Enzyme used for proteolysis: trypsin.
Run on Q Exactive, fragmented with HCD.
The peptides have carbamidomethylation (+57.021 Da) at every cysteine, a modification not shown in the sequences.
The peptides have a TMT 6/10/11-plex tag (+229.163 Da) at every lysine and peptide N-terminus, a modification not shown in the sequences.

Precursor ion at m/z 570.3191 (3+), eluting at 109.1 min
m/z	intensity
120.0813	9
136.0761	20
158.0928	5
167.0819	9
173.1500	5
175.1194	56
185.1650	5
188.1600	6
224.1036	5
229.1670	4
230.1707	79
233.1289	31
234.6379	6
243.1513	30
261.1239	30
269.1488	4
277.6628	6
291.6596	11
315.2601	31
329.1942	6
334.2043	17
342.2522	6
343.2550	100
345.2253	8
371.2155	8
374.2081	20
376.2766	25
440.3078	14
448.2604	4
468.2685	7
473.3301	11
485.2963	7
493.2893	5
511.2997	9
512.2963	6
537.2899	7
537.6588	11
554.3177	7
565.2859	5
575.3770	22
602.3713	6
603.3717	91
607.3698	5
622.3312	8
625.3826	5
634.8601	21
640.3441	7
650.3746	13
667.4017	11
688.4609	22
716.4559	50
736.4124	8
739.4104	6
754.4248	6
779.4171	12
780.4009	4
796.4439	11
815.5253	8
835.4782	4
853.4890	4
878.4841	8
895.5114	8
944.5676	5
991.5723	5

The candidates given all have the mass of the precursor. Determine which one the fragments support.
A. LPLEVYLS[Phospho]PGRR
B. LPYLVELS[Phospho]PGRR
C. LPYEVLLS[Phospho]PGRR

Chosen: B (LPYLVELS[Phospho]PGRR).

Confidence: very strong, 99%
Fragment ions:
b1: 343.2550
b3: 603.3717
intact tag: 230.1707
y1: 175.1194
b4: 716.4559
a1: 315.2601
internal-PY-CO: 233.1289
y4^2: 243.1513
internal-PY: 261.1239
a3: 575.3770
a4: 688.4609
y11-H3PO4^2: 634.8601
internal-PYL: 374.2081
Imm-Y: 136.0761
y6-H3PO4^2: 334.2043
b2: 440.3078
precursor-H3PO4^3: 537.6588
y7-H3PO4: 796.4439
y6-H3PO4: 667.4017
b5: 815.5253
y8-H3PO4: 895.5114
y3-NH3: 371.2155
y5-H3PO4: 554.3177
y4-NH3: 468.2685
y4: 485.2963
y4-NH3^2: 234.6379
y5-H3PO4^2: 277.6628
y1-NH3: 158.0928
b6: 944.5676
y8-H3PO4^2: 448.2604